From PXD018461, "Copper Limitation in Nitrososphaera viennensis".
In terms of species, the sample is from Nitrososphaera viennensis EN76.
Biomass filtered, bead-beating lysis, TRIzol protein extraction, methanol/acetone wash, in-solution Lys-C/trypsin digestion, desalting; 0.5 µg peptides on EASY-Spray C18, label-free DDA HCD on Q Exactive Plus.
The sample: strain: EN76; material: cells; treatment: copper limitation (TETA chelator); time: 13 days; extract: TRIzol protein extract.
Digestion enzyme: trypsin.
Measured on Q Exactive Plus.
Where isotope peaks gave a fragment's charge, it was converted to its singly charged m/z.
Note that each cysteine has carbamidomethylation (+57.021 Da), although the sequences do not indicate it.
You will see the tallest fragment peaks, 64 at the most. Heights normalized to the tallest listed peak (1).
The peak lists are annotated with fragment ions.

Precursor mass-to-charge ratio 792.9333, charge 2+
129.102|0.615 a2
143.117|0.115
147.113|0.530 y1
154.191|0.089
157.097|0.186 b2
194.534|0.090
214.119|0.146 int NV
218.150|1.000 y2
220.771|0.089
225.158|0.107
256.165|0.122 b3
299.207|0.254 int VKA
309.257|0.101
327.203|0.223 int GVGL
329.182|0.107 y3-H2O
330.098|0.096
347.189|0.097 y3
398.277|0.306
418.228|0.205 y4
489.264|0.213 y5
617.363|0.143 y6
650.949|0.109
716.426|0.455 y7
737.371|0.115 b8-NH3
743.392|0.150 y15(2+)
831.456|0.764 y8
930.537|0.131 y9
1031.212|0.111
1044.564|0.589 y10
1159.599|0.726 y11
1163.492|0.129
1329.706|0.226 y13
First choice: VGVGLDNVDVKAAEAK
Reliability: 99%
Mods: none
Elemental formula: C68H117N19O24
Precursor error: +0.1 ppm
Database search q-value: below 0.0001
Organism: Nitrososphaera viennensis
Neutral mass: 1583.852 Da